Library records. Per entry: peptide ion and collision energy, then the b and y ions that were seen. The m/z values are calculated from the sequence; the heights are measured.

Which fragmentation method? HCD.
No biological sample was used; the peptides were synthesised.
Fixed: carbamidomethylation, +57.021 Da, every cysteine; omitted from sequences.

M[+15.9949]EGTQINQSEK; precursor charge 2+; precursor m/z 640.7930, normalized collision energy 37
1133.543 ... 80 = y10
1004.501 ... 460 = y9
947.479 ... 190 = y8
846.432 ... 220 = y7
718.373 ... 589 = y6
676.297 ... 30 = b6
605.289 ... 999 = y5
563.213 ... 40 = b5
491.246 ... 280 = y4
435.154 ... 80 = b4
363.187 ... 549 = y3
334.107 ... 210 = b3
277.085 ... 509 = b2
276.155 ... 140 = y2
147.113 ... 280 = y1

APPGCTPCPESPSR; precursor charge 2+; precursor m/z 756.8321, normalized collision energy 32
1344.567 ... 689 = y12
1247.514 ... 100 = y11
1190.493 ... 40 = y10
1030.462 ... 90 = y9
929.415 ... 330 = y8
841.333 ... 10 = b8
832.362 ... 20 = y7
721.314 ... 999 = y13^2+
672.787 ... 190 = y12^2+
672.331 ... 90 = y6
584.250 ... 40 = b6
483.202 ... 20 = b5
465.211 ... 10 = y8^2+
446.236 ... 70 = y4
359.204 ... 50 = y3
323.171 ... 20 = b4
266.150 ... 20 = b3
175.119 ... 20 = y1
169.097 ... 230 = b2

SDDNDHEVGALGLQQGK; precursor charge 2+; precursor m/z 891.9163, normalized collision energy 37
1451.640 ... 30 = b14
1323.581 ... 100 = b13
1236.670 ... 30 = y12
1210.497 ... 360 = b12
1153.476 ... 150 = b11
1099.611 ... 90 = y11
1040.392 ... 490 = b10
970.568 ... 170 = y10
969.354 ... 330 = b9
912.333 ... 420 = b8
871.500 ... 290 = y9
814.478 ... 70 = y8
813.265 ... 999 = b7
790.887 ... 10 = y15^2+
743.441 ... 190 = y7
733.373 ... 10 = y14^2+
684.222 ... 679 = b6
630.357 ... 330 = y6
618.838 ... 60 = y12^2+
605.752 ... 30 = b12^2+
573.336 ... 110 = y5
547.163 ... 140 = b5
520.699 ... 20 = b10^2+
460.251 ... 180 = y4
432.136 ... 50 = b4
332.193 ... 420 = y3
318.093 ... 90 = b3
204.134 ... 579 = y2
203.066 ... 100 = b2
147.113 ... 200 = y1